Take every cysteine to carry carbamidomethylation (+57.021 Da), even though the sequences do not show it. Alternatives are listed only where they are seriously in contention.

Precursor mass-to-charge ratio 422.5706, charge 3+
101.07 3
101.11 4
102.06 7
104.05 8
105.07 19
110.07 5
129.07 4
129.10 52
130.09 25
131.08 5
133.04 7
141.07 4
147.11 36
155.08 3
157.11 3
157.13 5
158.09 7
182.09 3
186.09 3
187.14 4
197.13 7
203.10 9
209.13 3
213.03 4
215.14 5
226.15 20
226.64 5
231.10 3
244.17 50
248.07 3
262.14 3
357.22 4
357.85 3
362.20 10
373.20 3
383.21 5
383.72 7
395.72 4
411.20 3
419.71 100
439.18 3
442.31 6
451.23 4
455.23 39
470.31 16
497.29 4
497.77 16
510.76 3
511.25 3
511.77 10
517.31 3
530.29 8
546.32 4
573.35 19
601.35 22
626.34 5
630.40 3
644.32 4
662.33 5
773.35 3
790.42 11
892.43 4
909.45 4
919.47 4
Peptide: RRSPPEDAIPK, secure, 99%
Formula: C54H92N18O17
Precursor error: +0.9 ppm
Bonds covered: 7 of 10
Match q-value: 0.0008
From protein: Regulator of chromosome condensation (Rcc1, Q8VE37)
Position in protein: 9-19
Protein's organism: Mus musculus
Observed mass: 1264.690 Da
Order not shown by the fragments: S3-P4, P5-E6
Annotated peaks: 147.11 -> y1, 244.17 -> y2, 157.11 -> b2 2+, 497.29 -> b4, 362.20 -> b6 2+, 419.71 -> b7 2+, 909.45 -> b8, 455.23 -> b8 2+, 511.77 -> b9 2+, 129.10 -> y1-H2O, 130.09 -> y1-NH3, 226.15 -> y2-H2O, 383.21 -> b3-NH3, 411.20 -> b7-NH3 2+, 892.43 -> b8-NH3, 439.18 -> internal-PPED, 101.11 -> imm(K), 102.06 -> imm(E)

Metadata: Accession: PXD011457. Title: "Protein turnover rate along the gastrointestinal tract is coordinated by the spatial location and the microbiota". Organism(s): Mus musculus. Conditions of this sample: fraction: SAX fraction pH 11. Peptides were generated by digestion with trypsin. Method used for fragmentation: HCD.